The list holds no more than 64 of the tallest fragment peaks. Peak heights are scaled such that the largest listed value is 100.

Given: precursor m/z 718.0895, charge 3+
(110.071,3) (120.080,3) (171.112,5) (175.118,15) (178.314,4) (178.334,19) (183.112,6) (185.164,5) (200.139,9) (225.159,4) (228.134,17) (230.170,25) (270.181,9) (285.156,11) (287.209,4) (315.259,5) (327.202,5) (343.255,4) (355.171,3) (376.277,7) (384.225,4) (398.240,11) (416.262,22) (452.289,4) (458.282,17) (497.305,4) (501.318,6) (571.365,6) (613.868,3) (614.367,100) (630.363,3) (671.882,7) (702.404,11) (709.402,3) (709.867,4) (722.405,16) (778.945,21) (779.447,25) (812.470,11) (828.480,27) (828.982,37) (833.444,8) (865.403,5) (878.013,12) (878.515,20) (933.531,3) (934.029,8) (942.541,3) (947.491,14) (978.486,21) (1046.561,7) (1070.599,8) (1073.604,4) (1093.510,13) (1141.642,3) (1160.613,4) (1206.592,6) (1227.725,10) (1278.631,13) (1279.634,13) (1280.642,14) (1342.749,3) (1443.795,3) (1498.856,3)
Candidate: LGVQVVITDPEK[TMT6plex]LDQIR
Confidence: 0.99
Other candidates: nothing close
Modified residues: a TMT 6/10/11-plex tag on K12
Calculated mass: 2151.2466 Da
Precursor error: +0.0 ppm
Explained intensity: 59%
Backbone bonds with an ion: 11 of 16
Source protein: T-complex protein 1 subunit alpha (TCP1, P17987)
Protein positions: 248-264
Order not fixed by the main ion series: L1-G2, P10-E11, K12-D14, Q15-I16
Peak assignments:
(110.071,3)[?] (120.080,3)[?] (171.112,5)[b2] (175.118,15)[y1] (178.314,4)[?] (178.334,19)[?] (183.112,6)[?] (185.164,5)[?] (200.139,9)[?] (225.159,4)[?] (228.134,17)[?] (230.170,25)[tag ion] (270.181,9)[b3] (285.156,11)[GVQ internal] (287.209,4)[?] (315.259,5)[?] (327.202,5)[VQV internal] (343.255,4)[?] (355.171,3)[?] (376.277,7)[?] (384.225,4)[GVQV internal] (398.240,11)[b4] (416.262,22)[y3] (452.289,4)[?] (458.282,17)[?] (497.305,4)[b5] (501.318,6)[y6^2] (571.365,6)[?] (613.868,3)[?] (614.367,100)[y8^2] (630.363,3)[?] (671.882,7)[y9^2] (702.404,11)[?] (709.402,3)[?] (709.867,4)[?] (722.405,16)[y10^2] (778.945,21)[y11^2] (779.447,25)[y11^2 isotope] (812.470,11)[PEK[TMT6plex]LD internal] (828.480,27)[y12^2] (828.982,37)[y12^2 isotope] (833.444,8)[?] (865.403,5)[?] (878.013,12)[y13^2] (878.515,20)[y13^2 isotope] (933.531,3)[y14-17^2] (934.029,8)[?] (942.541,3)[?] (947.491,14)[?] (978.486,21)[?] (1046.561,7)[?] (1070.599,8)[?] (1073.604,4)[?] (1093.510,13)[?] (1141.642,3)[?] (1160.613,4)[?] (1206.592,6)[?] (1227.725,10)[y8] (1278.631,13)[?] (1279.634,13)[?] (1280.642,14)[?] (1342.749,3)[y9] (1443.795,3)[y10] (1498.856,3)[?]

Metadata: The sample derives from Homo sapiens. Sample conditions: material: cultured cells. Enzymatic digestion was performed using trypsin. Acquisition details: instrument Orbitrap Fusion Lumos, fragmentation HCD.